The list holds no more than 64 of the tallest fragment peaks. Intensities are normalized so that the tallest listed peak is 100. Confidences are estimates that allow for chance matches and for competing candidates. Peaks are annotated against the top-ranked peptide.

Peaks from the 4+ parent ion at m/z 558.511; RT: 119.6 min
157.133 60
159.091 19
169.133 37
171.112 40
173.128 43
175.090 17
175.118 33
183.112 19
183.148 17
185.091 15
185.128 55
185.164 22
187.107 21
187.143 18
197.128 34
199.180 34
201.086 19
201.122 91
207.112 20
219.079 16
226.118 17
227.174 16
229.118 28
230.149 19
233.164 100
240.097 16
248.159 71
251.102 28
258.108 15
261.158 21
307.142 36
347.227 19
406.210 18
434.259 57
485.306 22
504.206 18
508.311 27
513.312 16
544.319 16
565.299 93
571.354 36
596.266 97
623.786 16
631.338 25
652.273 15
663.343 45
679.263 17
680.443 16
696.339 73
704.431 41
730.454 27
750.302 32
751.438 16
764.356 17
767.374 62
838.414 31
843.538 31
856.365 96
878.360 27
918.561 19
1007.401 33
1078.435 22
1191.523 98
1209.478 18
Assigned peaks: a2 = 157.133; b2 = 185.128; y2-H2O = 230.149; y2 = 248.159; y3 = 347.227; y4 = 434.259; y5 = 565.299; b10++ = 596.266; y6 = 696.339; y7 = 767.374; y8 = 838.414; b10 = 1191.523
Putative IDs:
  LAEQAERYDDMAAAMMSVTK (90%)
Mods: none
Share of listed intensity explained: 33%
From protein: Tyrosine 3-monooxygenase/tryptophan 5-monooxygenase activation protein, beta polypeptide like (LOC115567184, A0A671V5M6)
Protein positions: 15-34
Species: Sparus aurata
Stretches of unproven order: L1-A2, E3-D10, M11-A12, T19-K20

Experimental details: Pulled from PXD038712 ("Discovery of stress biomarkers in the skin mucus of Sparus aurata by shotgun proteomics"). Taxon: Sparus aurata. Conditions of this sample: material: skin mucus; treatment: hypoxia. Proteins were cut into peptides with trypsin. MS/MS acquired on Q Exactive.